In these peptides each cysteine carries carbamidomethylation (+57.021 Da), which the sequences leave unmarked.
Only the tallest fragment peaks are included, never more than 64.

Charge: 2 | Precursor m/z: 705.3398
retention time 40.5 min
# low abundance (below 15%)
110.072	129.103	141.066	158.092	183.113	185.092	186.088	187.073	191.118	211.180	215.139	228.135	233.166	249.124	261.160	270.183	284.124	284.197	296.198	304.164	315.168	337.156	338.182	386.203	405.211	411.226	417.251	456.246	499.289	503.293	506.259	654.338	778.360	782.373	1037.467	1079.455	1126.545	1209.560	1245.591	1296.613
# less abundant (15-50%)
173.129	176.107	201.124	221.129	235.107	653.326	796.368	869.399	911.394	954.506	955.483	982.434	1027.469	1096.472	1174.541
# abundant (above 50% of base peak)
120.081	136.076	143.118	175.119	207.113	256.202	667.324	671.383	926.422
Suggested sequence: LSLNADEPTMYR, 0.99
Modified residues: none | Chemical formula: C60H96N16O21S | Mass error: -0.4 ppm | Backbone bonds with an ion: 8 of 11 | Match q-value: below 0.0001 | Order not fixed by the main ion series: L1-S2, P8-M10
Annotated peaks:
175.119	y1
338.182	y2
667.324	y5
796.368	y6
911.394	y7
982.434	y8
1096.472	y9
1209.560	y10
201.124	b2
499.289	b5
158.092	y1-NH3
778.360	y6-H2O
1079.455	y9-NH3
183.113	b2-H2O
296.198	b3-H2O
411.226	b4-NH3
173.129	a2
315.168	internal SLN
386.203	internal SLNA
136.076	imm. Y
Probably mixed in: YAFTGSEFTTER (2+), giving b2 235.107, y2 304.164, y3 405.211, y4 506.259, y5 653.326, y6 782.373, y7 869.399, y8 926.422, y9 1027.469, y10 1174.541

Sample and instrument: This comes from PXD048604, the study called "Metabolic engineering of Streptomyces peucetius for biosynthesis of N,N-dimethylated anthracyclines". The material is from Streptomyces peucetius subsp. caesius. Cleaved with trypsin. Tandem mass spectra were obtained on Q Exactive HF by means of HCD fragmentation.